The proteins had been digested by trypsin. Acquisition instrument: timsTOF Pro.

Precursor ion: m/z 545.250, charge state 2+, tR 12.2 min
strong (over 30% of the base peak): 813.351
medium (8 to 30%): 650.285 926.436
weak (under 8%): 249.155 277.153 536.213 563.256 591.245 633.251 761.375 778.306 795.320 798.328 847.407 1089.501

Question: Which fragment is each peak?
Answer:
563.256	y5
650.285	y6 +S
813.351	y7 +Y
926.436	y8 +I
277.153	b2 +YI
795.320	b7-NH3
249.155	a2
1089.501	prec

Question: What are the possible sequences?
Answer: YIYSNNGMK
Conf.: confident
Other candidates: none in contention

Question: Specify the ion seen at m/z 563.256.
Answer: Identity of m/z 563.256: y5 - the last 5 residues (NNGMK), charge 1+.

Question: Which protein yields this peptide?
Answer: Uncharacterized protein (PDIGIT_LOCUS4131, A0A9W4U867), residues 236 to 244.

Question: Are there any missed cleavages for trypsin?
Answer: Zero.

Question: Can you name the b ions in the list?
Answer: b2.